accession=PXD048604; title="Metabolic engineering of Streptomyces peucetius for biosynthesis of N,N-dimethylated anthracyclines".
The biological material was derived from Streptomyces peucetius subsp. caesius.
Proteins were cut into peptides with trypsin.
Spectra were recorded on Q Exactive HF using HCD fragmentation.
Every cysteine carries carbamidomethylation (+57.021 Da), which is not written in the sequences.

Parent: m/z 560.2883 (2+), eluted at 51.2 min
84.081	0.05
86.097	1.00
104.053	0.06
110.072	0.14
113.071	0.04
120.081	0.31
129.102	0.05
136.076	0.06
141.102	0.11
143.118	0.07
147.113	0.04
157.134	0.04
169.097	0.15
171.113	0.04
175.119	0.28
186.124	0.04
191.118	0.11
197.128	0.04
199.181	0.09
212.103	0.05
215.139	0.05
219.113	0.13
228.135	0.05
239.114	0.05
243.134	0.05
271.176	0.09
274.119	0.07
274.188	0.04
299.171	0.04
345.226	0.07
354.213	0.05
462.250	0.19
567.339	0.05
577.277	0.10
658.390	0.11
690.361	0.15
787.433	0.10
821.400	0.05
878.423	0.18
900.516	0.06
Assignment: AGLGMLDGMVR 0.99
Chemical formula: C46H82N14O14S2
Calculated mass: 1118.5576 Da
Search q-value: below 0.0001
Protein match: Uracil phosphoribosyltransferase (upp, A0ABY6IB11)
Organism: Streptomyces peucetius
Observed mass: 1118.562 Da
Residues the ladder does not order: A1-L3, G8-M9
Peak annotations: 86.10 -> imm(L/I), 104.05 -> imm(M), 143.12 -> internal GL-CO, 171.11 -> internal GL, 175.12 -> y1, 228.14 -> internal GLG, 271.18 -> a4, 274.19 -> y2, 299.17 -> b4, 462.25 -> y4, 577.28 -> y5, 690.36 -> y6, 821.40 -> y7, 878.42 -> y8